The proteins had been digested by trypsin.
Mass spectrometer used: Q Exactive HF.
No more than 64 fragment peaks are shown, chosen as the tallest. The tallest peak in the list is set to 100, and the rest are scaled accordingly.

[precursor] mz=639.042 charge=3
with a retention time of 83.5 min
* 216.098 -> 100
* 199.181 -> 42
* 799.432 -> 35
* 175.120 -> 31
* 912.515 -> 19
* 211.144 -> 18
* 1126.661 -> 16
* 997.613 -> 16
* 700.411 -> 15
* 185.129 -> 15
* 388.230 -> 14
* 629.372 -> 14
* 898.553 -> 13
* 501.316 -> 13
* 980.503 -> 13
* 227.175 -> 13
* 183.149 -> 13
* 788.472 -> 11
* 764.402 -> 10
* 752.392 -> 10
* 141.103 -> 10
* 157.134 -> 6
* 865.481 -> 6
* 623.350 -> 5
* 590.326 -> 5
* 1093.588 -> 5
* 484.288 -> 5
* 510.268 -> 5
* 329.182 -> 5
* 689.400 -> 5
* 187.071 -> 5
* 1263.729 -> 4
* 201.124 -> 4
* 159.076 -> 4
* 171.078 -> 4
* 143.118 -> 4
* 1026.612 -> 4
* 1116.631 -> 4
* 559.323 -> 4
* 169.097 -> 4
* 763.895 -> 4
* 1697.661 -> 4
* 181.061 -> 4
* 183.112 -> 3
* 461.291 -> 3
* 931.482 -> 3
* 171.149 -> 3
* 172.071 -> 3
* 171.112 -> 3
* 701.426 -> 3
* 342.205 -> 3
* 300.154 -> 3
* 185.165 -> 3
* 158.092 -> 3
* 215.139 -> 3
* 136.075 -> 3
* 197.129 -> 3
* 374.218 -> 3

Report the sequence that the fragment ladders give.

The precursor appears at m/z 639.042 with charge 3+; its neutral mass is 1914.104 Da.

y ladder, read from the C-terminal end, beginning with water plus a proton (19.018):
y1 175.120: +156.102 = R
y? 388.230: +213.110 = a gap that could be G + R, or N + V
y? 501.316: +113.086 = L/I
y? 629.372: +128.056 = Q
y? 700.411: +71.039 = A
y? 898.553: +198.142 = a gap consistent with V + V
y? 997.613: +99.060 = V
y? 1126.661: +129.048 = a gap consistent with E
y? 1263.729: +137.068 = H
Between the last y ion and the whole peptide (MH+): 651.38 = an unread stretch

Reading the b ions from the N-terminus, with a proton (1.007) as the start:
b2 216.098: +215.091 = a gap that could be N + T, or Q + S
b3 329.182: +113.084 = L/I
b? 1116.631: +787.449 = an unread stretch

Joining the ladders at b 329.182 and y 1263.729: 323.21 = an unread stretch
Joining the ladders at b 1116.631 and y 898.553: 99.07 = V
Joining the ladders at b 1116.631 and y 700.411: 99.08 = V

These steps get as far as {215.091}L{323.21}H{129.048}VVVAQL{213.110}R, leaving the gaps open. Leu and Ile weigh the same, so both are written L.

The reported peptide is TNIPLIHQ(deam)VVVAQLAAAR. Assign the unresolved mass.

215.091: TN, 215.091 by calculation
323.21: PLI, 323.221 by calculation
129.048: Q(deam), 129.043 by calculation
213.110: AAA, 213.111 by calculation
The whole peptide comes to 1914.105 Da, against 1914.104 measured.

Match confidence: confident
Fragment ions: [(143.12, "int(VA-CO)"), (157.13, "int(LA-CO)"), (158.09, "y(1)-NH3+"), (171.11, "int(VA)"), (175.12, "y(1)+"), (183.15, "int(IP-CO)"), (185.13, "int(LA)"), (199.18, "int(LI-CO)"), (211.14, "int(IP)"), (216.10, "b(2)+"), (227.18, "int(LI)"), (329.18, "b(3)+"), (388.23, "y(4)+"), (461.29, "int(PLIH)"), (484.29, "y(5)-NH3+"), (501.32, "y(5)+"), (590.33, "int(PLIHQ(deam))"), (629.37, "y(6)+"), (689.40, "int(PLIHQ(deam)V)"), (700.41, "y(7)+"), (898.55, "y(9)+"), (997.61, "y(10)+"), (1116.63, "b(10)+"), (1126.66, "y(11)+"), (1263.73, "y(12)+")]